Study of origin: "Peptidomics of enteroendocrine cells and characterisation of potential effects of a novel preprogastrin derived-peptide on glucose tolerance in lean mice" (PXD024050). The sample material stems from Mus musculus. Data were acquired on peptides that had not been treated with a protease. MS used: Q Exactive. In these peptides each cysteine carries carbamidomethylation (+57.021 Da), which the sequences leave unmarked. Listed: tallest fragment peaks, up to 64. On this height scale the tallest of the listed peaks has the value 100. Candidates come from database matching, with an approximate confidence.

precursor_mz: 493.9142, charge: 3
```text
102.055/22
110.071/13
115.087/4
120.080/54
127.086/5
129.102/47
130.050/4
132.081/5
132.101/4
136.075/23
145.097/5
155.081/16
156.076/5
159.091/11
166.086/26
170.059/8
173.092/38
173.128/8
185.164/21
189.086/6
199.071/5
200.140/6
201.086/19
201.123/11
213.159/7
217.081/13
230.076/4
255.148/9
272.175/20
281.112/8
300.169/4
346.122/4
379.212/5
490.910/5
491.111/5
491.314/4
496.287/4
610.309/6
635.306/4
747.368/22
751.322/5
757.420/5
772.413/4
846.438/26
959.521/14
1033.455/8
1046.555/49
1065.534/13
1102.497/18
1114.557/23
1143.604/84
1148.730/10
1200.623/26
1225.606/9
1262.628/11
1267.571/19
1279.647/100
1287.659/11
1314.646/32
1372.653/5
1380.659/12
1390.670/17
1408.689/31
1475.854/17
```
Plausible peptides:
  AESEEAKKVINDF	weak
  VISDRKELEEDF	very weak
Different peptides fit this precursor.
Peak labels under the best match: {"imm. E": 102.055, "imm. F": 120.080, "y1": 166.086, "a2": 173.092, "b2": 201.086, "y2": 281.112, "internal ESE": 346.122, "y9-NH3": 1046.555, "y11-NH3": 1262.628, "y11": 1279.647, "b12": 1314.646, "y12-H2O": 1390.670, "y12": 1408.689}